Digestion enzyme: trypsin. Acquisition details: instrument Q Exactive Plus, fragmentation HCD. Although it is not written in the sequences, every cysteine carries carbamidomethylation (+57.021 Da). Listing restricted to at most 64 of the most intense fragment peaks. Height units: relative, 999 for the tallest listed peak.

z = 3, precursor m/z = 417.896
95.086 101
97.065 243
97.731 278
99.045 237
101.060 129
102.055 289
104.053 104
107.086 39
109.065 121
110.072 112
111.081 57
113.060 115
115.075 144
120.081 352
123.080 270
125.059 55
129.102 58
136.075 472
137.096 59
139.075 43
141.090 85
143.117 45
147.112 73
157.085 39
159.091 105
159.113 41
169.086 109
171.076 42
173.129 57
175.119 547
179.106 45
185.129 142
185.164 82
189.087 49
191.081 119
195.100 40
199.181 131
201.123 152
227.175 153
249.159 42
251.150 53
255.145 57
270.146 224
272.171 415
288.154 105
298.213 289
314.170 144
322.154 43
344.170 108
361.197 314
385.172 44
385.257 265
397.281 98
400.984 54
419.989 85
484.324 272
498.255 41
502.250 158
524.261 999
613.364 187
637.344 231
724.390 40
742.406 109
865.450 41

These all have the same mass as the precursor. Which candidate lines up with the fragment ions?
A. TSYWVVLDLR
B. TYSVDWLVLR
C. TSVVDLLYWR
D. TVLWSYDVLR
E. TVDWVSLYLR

Answer: C, TSVVDLLYWR.

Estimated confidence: 99%
Interpreted peaks: 136.075 [immonium Y], 159.091 [immonium W], 171.076 [b2-H2O], 175.119 [y1], 189.087 [b2], 270.146 [b3-H2O], 288.154 [b3], 314.170 [int(VVD)], 344.170 [y2-NH3], 361.197 [y2], 502.250 [b5], 524.261 [y3], 637.344 [y4], 865.450 [y6]